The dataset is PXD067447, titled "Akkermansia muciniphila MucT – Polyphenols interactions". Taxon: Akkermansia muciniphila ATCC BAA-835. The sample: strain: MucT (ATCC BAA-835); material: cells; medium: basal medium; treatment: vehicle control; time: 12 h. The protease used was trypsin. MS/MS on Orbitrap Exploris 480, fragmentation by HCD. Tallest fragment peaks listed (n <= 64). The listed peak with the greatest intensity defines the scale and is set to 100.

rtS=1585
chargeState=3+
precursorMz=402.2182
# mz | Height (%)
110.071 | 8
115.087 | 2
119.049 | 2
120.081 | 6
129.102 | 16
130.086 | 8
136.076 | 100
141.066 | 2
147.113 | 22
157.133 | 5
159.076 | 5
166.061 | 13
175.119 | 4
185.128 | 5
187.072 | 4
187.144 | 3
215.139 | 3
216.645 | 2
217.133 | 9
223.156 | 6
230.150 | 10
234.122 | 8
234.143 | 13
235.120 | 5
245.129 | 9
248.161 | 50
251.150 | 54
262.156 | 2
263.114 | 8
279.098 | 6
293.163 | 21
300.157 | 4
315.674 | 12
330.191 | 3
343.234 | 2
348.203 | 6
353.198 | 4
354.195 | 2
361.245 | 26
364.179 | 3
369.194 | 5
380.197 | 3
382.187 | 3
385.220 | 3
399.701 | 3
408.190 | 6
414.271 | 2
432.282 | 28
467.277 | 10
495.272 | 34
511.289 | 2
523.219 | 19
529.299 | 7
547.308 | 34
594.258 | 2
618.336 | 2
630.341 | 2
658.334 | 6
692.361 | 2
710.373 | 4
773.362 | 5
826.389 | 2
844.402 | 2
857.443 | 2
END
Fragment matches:
- y1 +K, 147.113
- y2 +T, 248.161
- y3 +L, 361.245
- y4 +A, 432.282
- y4++, 216.645
- y5 +D, 547.308
- y6 +Y, 710.373
- y7 +F, 857.443
- b2 +IH, 251.150
- b3 +P, 348.203
- b4 +F, 495.272
- b5 +Y, 658.334
- b6 +D, 773.362
- b7 +A, 844.402
- y1-H2O, 129.102
- y1-NH3, 130.086
- y2-H2O, 230.150
- y3-H2O, 343.234
- y4-H2O, 414.271
- y5-H2O, 529.299
- y6-H2O, 692.361
- b3-H2O, 330.191
- b7-H2O, 826.389
- a2, 223.156
- a4, 467.277
- a5, 630.341
- int AL-CO, 157.133
- int DA-CO, 159.076
- int AL, 185.128
- int DA, 187.072
- int LT-CO, 187.144
- int LT, 215.139
- int PF-CO, 217.133
- int HP, 235.120
- int PF, 245.129
- int YD, 279.098
- int DAL, 300.157
- int HPF, 382.187
- int PFY, 408.190
- int PFYD, 523.219
- int PFYDA, 594.258
- imm(H), 110.071
- imm(F), 120.081
- imm(Y), 136.076
Top candidate: IHPFYDALTK (99%)
PTMs: none
Formula: C58H85N13O15
Share of listed intensity explained: 83%
Species: Akkermansia muciniphila
Residues whose order the peaks leave open: I1-H2